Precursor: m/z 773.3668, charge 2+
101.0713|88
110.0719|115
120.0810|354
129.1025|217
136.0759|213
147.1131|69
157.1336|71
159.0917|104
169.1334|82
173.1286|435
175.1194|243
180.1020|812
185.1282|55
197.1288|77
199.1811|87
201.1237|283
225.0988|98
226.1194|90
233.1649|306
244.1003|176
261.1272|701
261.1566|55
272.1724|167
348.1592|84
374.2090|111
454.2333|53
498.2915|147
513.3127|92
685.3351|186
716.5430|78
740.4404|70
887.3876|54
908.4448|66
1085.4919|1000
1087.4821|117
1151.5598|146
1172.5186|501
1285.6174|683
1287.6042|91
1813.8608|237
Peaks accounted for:
1085.4919 y9
261.1272 b2
1285.6174 y11
1172.5186 y10
173.1286 int(LS-28)
120.0810 immonium F
201.1237 int(LS)
175.1194 y1
685.3351 y5
374.2090 b3
348.1592 int(M[Oxidation]LS)
197.1288 b2-64
887.3876 y7
Sequence: LM[Oxidation]LSPTSDEFSFR 0.99
Modifications: oxidation on M2
Chemical formula: C68H104N16O23S
Error: +0.6 ppm
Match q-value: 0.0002
Species: Trypanosoma brucei
Residues whose order the peaks leave open: L1-M2, P5-T6, S7-D8, E9-F12

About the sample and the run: Material from Trypanosoma brucei was analysed. The sample: material: cells; time: bloodstream form. Protein digestion was performed with trypsin. The instrument used was Q Exactive. Fragment peaks have been charge-reduced to 1+ wherever their charge could be determined.